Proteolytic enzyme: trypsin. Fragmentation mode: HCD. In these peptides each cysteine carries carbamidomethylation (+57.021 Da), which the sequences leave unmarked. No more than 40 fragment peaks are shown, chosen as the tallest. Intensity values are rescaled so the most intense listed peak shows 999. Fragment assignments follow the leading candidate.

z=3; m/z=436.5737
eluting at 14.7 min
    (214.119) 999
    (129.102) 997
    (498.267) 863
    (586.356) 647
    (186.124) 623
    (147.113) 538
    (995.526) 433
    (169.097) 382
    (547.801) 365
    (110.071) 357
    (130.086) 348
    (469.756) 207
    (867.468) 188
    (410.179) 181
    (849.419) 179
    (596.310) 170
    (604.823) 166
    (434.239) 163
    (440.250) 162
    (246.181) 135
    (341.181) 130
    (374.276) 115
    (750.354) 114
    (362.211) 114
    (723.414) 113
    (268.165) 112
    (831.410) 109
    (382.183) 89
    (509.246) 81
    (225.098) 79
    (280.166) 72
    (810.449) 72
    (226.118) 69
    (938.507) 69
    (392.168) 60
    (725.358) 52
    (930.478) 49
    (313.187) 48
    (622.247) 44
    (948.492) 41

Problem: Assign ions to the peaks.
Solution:
147.113: y1 +K
246.181: y2 +V
374.276: y3 +K
586.356: y5 +PN[Deamidated]
723.414: y6 +H
362.211: y6 2+
810.449: y7 +S
867.468: y8 +G
434.239: y8 2+
938.507: y9 +A
469.756: y9 2+
995.526: y10 +G
547.801: y11 2+ +V
604.823: y12 2+ +N
214.119: b2 +VN
313.187: b3 +V
498.267: b6 +GAG
129.102: y1-H2O
130.086: y1-NH3
596.310: y12-NH3 2+
186.124: a2
225.098: int SH
341.181: int PN[Deamidated]K
440.250: int PN[Deamidated]KV
110.071: imm. H

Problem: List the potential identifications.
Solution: VNVGAGSHPN[Deamidated]KVK
Certainty: confident

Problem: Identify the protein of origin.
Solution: Filamin-A (FLNA, P21333), residues 761 to 773.

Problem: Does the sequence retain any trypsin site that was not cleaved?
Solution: 1 found, after K11.